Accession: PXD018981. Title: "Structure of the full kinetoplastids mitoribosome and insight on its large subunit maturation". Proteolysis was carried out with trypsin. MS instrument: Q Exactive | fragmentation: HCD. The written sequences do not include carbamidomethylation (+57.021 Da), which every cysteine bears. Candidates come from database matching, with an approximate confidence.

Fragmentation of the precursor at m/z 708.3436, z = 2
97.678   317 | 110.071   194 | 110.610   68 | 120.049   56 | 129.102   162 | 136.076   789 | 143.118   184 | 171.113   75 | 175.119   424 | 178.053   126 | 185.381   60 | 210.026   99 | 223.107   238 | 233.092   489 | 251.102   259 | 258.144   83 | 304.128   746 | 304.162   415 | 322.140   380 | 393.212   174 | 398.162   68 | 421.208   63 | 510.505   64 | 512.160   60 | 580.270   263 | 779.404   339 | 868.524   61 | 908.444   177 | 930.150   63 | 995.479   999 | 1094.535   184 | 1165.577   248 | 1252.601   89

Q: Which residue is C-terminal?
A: It is arginine (R).

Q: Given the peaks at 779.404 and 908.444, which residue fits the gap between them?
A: The gap is 129.040, which matches glutamate (E), residue mass 129.043.

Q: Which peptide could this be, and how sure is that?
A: {"YSAVSEAKFEER": "99%"}

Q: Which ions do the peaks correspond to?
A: y8 995.479 | Imm-Y 136.076 | b3-18 304.128 | b2-18 233.092 | y1 175.119 | y2 304.162 | b3 322.140 | y6 779.404 | y4 580.270 | b2 251.102 | y10 1165.577 | a2 223.107 | internal AV-28 143.118 | y9 1094.535 | y7 908.444 | a4 393.212 | internal SAV 258.144 | internal AV 171.113 | b4 421.208

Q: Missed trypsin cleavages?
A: 1, located after K8.

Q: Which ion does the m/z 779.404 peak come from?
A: The ion at m/z 779.404 is y6, corresponding to the last 6 residues (AKFEER), charge 1+.

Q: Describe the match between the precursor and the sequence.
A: Calculated m/z: 708.3437; error: -0.1 ppm.

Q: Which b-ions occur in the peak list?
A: b2, b3 and b4.